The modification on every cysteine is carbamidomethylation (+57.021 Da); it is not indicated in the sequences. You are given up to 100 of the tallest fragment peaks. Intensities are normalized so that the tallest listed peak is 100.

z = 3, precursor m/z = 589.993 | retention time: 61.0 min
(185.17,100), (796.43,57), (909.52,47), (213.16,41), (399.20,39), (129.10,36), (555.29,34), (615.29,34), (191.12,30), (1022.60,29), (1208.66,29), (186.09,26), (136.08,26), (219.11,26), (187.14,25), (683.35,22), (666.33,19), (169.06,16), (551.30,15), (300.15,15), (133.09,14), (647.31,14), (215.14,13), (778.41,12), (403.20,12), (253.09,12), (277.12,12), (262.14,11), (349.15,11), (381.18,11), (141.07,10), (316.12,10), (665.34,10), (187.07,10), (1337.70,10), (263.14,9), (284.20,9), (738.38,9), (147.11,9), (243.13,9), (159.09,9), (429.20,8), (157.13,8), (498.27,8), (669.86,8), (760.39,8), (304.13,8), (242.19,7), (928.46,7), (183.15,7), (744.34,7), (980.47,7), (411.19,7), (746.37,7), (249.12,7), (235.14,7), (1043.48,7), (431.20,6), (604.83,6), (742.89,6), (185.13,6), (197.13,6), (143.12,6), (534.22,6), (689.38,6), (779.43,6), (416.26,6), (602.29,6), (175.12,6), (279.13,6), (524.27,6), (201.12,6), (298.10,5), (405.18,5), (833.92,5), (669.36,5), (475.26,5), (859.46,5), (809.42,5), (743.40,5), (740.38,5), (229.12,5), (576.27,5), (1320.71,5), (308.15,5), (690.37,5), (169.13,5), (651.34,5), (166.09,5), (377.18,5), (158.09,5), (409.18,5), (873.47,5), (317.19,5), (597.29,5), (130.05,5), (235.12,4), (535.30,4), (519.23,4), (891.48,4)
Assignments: {"y1 +K": 147.11, "y2 +D": 262.14, "y3 +H": 399.20, "y4 +V": 498.27, "y5 +G": 555.29, "y6 +Q": 683.35, "y7 +L": 796.43, "y8 +L": 909.52, "y9 +L": 1022.60, "y11 +GE": 1208.66, "y11²⁺": 604.83, "y12 +E": 1337.70, "y12²⁺": 669.36, "y13²⁺ +F": 742.89, "y14²⁺ +A": 778.41, "b2 +IV": 213.16, "b3 +A": 284.20, "b7": 746.37, "b8 +L": 859.46, "y1-H2O": 129.10, "y3-H2O": 381.18, "y6-H2O": 665.34, "y6-NH3": 666.33, "a2": 185.17, "QG-CO internal": 158.09, "EG-H2O internal": 169.06, "QG internal": 186.09, "EG internal": 187.07, "AF-CO internal": 191.12, "EL-CO internal": 215.14, "AF internal": 219.11, "EL internal": 243.13, "FE-CO internal": 249.12, "HD internal": 253.09, "FE internal": 277.12, "EGE-H2O internal": 298.10, "GEL internal": 300.15, "EGE internal": 316.12, "AFEG internal": 405.18, "GVHD internal": 409.18, "EGEL internal": 429.20, "y12²⁺+i": 669.86}
Candidates:
1) IVAFEGELLLQGVHDK [firm]
Modifications: none; Intensity explained: 64%; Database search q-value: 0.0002; Neutral mass: 1766.957 Da; Stretches of unproven order: I1-V2, G6-E7

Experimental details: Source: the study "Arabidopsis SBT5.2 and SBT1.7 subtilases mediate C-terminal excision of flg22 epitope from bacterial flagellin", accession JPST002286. The sample: organism: Arabidopsis thaliana; strain: Columbia; material: submerged culture medium; genotype: wild type; medium: B5 liquid medium with 1% sucrose; extract: Lys-C/trypsin digest. Proteins were subjected to digestion with trypsin. Instrument: Q Exactive; fragmentation: HCD.